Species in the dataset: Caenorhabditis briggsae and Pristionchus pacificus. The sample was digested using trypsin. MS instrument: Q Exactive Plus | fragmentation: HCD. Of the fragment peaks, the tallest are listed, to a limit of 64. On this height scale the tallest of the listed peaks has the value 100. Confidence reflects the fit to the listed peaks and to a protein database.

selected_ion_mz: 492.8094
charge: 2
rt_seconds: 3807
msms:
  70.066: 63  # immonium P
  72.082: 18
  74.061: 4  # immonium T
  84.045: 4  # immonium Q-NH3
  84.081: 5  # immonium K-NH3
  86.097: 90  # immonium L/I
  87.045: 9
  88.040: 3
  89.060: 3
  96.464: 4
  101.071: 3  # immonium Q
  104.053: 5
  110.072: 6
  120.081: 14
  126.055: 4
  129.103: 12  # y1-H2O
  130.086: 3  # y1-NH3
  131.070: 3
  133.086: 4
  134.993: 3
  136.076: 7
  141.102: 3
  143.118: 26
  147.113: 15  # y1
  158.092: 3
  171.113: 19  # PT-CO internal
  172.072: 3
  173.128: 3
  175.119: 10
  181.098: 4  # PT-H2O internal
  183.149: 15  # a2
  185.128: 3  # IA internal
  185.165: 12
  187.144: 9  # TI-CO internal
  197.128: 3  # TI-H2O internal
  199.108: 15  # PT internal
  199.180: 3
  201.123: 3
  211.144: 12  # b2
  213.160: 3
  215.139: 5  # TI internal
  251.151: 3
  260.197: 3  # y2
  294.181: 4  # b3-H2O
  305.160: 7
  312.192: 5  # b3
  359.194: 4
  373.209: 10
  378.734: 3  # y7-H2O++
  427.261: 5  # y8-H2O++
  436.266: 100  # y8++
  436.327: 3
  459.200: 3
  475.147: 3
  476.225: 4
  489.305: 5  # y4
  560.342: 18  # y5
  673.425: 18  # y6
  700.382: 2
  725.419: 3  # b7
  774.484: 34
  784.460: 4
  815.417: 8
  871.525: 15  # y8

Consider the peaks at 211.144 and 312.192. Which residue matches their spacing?
The distance between the peaks is 101.048, which fits the residue mass of threonine (T), 101.048.

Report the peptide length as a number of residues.
9 residues long.

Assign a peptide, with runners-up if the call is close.
- IPTIATQLK, firm, 99%

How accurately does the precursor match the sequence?
+2.8 ppm, based on a calculated m/z of 492.8080.